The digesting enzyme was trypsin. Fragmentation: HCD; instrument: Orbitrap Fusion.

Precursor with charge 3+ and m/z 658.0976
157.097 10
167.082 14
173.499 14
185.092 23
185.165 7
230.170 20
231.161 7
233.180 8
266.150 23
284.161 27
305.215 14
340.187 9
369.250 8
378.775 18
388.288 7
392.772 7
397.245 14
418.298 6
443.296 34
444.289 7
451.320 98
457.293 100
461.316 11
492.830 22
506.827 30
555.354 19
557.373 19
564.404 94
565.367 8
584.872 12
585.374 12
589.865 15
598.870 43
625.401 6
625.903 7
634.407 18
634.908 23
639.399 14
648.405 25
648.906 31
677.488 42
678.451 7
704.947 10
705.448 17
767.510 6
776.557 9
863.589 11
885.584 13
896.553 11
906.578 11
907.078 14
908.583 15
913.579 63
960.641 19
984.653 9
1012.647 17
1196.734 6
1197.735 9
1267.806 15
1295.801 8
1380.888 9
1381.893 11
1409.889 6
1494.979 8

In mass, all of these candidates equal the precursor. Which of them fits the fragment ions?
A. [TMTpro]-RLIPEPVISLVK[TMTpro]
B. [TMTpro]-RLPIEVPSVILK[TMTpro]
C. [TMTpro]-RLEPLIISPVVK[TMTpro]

The answer is B. Count of matched b and y ions: 8 for A, 19 for B and 5 for C.

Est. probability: 0.99
Explained peaks: 457.293 (b5++) | 451.320 (y1) | 564.404 (y2) | 913.579 (b5) | 598.870 (b8++) | 677.488 (y3) | 648.906 (b9++ iso1) | 506.827 (b6++) | 284.161 (int. VPS) | 648.405 (b9++) | 185.092 (int. PS) | 266.150 (int. VPS-H2O) | 557.373 (b2-NH3) | 960.641 (y6) | 555.354 (b7++) | 1012.647 (b6) | 589.865 (b8-H2O++) | 1267.806 (a9) | 167.082 (int. PS-H2O) | 397.245 (int. PSVI) | 305.215 (tag ion) | 639.399 (b9-H2O++) | 885.584 (a5) | 896.553 (b5-NH3) | 863.589 (y5) | 461.316 (b1) | 1381.893 (y10-H2O iso1) | 704.947 (b10++) | 157.097 (int. PS-CO) | 340.187 (int. PIE) | 1380.888 (y10-H2O) | 984.653 (a6) | 776.557 (y4) | 1197.735 (b8 iso1) | 1295.801 (b9) | 392.772 (b4++) | 231.161 (b1++) | 1196.734 (b8) | 767.510 (b4-NH3)